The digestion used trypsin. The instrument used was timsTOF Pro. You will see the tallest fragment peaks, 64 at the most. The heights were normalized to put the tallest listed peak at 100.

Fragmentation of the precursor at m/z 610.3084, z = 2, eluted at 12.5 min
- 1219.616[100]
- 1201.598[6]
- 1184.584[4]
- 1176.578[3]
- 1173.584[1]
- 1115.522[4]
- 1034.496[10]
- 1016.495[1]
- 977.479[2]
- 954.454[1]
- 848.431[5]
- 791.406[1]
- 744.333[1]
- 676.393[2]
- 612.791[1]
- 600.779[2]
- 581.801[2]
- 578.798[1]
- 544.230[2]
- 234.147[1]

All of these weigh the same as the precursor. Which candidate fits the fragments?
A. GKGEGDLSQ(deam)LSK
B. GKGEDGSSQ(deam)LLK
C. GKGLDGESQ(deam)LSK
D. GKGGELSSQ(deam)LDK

A; GKGEGDLSQ(deam)LSK. Matched b and y ions by option: 8 for A, 6 for B, 4 for C and 4 for D.

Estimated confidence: probable
Matched peaks: precursor 1219.62, y10 1034.50, y8 848.43, y6 676.39, b6 544.23, y9 977.48, y11^2 581.80, y7 791.41, y2 234.15, y10-18 1016.50